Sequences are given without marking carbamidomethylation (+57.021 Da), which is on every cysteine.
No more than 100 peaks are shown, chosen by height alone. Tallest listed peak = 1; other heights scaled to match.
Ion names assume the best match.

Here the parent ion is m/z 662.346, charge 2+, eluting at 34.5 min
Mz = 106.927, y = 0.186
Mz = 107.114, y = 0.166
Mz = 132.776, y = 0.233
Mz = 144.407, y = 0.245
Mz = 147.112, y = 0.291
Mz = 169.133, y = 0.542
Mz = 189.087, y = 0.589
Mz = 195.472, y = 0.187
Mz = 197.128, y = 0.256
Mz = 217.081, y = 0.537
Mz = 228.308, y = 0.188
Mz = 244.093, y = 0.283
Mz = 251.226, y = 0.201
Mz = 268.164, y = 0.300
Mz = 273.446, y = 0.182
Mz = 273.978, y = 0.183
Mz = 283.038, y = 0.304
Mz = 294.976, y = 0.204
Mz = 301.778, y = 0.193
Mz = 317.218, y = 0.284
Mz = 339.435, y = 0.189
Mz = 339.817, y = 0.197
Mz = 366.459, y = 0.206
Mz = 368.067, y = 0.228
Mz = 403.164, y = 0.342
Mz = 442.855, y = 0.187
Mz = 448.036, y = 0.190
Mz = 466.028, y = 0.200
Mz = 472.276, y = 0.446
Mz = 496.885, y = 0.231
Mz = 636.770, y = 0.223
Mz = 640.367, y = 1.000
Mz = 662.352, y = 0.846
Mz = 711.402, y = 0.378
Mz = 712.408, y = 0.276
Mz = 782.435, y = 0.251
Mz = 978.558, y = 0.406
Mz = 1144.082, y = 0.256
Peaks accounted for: 147.112 = y1, 472.276 = y4, 640.367 = y6, 711.402 = y7, 782.435 = y8, 978.558 = y10, 217.081 = b2, 189.087 = a2, 268.164 = internal PVA, 712.408 = y7 isotope
Sequences that fit: {"SEEPVAAPAPVEK": 0.99}
PTMs: none
Chemical formula: C58H94N14O21
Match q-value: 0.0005
Stretches of unproven order: S1-E2, P4-V5, P8-A9, P10-E12

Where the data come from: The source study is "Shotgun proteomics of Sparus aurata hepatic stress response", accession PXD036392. Source species: Sparus aurata. Conditions of this sample: material: liver; trial: overcrowding; time: 54 days. Enzyme used for proteolysis: trypsin. Mass spectrometer used: Q Exactive.